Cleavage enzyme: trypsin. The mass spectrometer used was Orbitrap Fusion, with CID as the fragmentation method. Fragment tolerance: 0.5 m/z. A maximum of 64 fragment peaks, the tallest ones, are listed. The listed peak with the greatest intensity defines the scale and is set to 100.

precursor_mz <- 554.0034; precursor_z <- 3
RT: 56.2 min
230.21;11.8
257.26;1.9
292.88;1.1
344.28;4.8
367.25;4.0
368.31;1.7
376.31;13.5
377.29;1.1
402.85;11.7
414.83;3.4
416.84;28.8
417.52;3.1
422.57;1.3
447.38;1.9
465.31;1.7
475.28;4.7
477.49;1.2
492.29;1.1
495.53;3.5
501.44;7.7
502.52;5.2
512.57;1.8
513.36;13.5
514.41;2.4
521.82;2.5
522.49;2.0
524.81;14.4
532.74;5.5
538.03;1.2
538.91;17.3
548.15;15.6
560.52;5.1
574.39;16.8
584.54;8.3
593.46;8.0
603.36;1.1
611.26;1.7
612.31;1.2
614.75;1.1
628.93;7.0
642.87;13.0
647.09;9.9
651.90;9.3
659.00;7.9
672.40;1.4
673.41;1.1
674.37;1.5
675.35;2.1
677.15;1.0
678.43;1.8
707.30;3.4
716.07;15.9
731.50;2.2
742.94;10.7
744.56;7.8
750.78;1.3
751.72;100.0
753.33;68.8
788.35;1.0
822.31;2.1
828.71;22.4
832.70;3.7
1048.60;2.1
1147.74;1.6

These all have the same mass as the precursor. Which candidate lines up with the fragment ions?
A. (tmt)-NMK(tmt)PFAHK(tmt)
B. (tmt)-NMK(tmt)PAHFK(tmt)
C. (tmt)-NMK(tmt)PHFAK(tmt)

A ((tmt)-NMK(tmt)PFAHK(tmt)).

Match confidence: 0.99
Matched peaks: y1+ +K(tmt) 376.31, y2+ +H 513.36, y3+ +A 584.54, y4+ +F 731.50, y5+ +P 828.71, y5++ 414.83, y6++ +K(tmt) 593.46, y7++ +M 659.00, b1+ +(tmt)-N 344.28, b2+ +M 475.28, b3+ +K(tmt) 832.70, b3++ 416.84, b5++ +PF 538.91, b6++ +A 574.39, b7++ +H 642.87, y2-H2O+ 495.53, p-H2O+++ 548.15, y1+ M+1 377.29, y2+ M+1 514.41